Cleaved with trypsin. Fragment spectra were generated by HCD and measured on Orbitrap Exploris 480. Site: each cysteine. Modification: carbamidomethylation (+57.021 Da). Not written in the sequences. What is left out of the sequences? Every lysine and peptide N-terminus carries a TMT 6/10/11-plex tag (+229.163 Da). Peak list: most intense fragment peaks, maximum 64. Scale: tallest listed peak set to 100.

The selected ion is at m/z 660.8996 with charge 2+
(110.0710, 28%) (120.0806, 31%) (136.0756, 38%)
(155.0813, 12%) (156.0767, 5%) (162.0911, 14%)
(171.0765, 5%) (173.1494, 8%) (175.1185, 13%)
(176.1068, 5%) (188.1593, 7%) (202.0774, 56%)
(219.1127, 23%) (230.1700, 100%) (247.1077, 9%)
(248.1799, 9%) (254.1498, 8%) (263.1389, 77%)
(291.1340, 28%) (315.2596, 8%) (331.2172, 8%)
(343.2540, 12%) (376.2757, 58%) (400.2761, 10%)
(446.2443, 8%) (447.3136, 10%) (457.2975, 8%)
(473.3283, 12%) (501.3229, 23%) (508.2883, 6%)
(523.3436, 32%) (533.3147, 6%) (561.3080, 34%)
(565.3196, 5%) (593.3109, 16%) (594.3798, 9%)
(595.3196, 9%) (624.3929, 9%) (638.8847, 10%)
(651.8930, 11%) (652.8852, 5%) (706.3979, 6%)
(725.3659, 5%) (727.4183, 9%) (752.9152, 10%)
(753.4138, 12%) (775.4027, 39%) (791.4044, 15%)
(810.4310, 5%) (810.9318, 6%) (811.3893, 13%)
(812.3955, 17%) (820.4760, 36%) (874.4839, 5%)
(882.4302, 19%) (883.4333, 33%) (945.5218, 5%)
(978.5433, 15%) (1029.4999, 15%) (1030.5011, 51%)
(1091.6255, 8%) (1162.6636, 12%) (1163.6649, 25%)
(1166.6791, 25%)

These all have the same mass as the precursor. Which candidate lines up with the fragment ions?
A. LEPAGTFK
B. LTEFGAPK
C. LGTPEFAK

LGTPEFAK, choice C. Looking at matched b and y ions, we get 6 for A, 5 for B and 11 for C.

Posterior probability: 99%
Marked peaks: 376.2757 y1+ | 447.3136 y2+ | 594.3798 y3+ | 820.4760 y5+ | 978.5433 y7+ | 343.2540 b1+ | 400.2761 b2+ | 501.3229 b3+ | 727.4183 b5+ | 874.4839 b6+ | 945.5218 b7+ | 706.3979 y4-NH3+ | 315.2596 a1+ | 473.3283 a3+ | 651.8930 prec-H2O++ | 120.0806 immonium F | 230.1700 whole tag